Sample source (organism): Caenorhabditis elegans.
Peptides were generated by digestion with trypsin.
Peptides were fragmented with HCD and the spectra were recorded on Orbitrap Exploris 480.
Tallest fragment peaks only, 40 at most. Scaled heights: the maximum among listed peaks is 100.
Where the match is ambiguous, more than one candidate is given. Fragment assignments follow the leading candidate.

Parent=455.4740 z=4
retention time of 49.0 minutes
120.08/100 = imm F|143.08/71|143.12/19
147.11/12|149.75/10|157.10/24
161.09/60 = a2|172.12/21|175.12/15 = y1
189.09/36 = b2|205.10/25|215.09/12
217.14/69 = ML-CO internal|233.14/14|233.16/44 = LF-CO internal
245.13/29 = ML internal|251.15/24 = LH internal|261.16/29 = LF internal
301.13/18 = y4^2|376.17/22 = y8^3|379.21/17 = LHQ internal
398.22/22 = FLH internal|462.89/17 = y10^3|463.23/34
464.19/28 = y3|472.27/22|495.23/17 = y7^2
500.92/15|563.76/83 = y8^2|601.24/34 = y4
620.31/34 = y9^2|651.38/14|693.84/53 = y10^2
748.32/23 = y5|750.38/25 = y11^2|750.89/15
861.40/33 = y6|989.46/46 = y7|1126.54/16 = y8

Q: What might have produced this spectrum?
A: STMLFLHQLFHC(cam)ER, confident, 99%

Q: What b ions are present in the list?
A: b2.

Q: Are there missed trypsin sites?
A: The peptide contains none.

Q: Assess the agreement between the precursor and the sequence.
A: The expected m/z is 455.4749, making the error -2.0 ppm.